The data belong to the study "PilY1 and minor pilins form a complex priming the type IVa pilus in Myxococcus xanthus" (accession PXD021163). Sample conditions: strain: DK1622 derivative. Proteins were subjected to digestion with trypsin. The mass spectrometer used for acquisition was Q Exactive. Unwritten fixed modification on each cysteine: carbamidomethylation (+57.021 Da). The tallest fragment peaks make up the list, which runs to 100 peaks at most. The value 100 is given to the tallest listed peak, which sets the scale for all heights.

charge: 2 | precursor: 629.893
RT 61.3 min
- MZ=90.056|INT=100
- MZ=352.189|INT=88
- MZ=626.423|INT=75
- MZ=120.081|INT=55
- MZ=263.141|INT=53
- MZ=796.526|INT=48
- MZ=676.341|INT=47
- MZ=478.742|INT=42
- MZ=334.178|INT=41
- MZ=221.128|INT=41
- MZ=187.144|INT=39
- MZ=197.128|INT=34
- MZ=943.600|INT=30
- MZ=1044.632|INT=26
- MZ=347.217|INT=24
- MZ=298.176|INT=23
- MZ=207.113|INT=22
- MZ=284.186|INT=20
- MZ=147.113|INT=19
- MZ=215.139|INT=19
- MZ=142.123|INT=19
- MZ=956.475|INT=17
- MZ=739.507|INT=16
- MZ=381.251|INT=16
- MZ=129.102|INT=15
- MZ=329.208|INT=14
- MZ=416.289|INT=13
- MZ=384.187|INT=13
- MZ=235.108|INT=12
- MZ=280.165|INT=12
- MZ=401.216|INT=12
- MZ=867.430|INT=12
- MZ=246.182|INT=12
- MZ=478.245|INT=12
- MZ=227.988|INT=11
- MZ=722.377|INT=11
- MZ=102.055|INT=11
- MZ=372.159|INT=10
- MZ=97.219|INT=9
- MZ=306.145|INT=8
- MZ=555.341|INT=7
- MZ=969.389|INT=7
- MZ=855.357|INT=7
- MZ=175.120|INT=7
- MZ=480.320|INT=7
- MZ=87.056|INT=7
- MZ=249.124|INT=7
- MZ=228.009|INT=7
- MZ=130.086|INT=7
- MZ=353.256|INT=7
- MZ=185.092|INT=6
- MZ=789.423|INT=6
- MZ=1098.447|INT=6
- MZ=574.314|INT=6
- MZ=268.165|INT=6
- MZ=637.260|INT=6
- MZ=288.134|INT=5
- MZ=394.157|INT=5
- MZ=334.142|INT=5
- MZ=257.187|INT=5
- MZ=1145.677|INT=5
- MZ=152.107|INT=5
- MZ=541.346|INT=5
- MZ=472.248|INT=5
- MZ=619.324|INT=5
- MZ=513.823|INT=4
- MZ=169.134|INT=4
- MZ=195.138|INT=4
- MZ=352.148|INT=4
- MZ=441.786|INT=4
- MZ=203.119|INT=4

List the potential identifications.
LTTFGLPIGLVK (prob. 99%)

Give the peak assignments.
y6 at 626.423, imm(F) at 120.081, y8 at 796.526, a2 at 187.144, b2-H2O at 197.128, y9 at 943.600, y10 at 1044.632, b3-H2O at 298.176, y1 at 147.113, b2 at 215.139, y7 at 739.507, int GLPI at 381.251, y1-H2O at 129.102, y4 at 416.289, y2 at 246.182, int TFG at 306.145, int PIGLV at 480.320, y1-NH3 at 130.086, int GLP at 268.165, int TFG-H2O at 288.134, y11 at 1145.677, y10-H2O++ at 513.823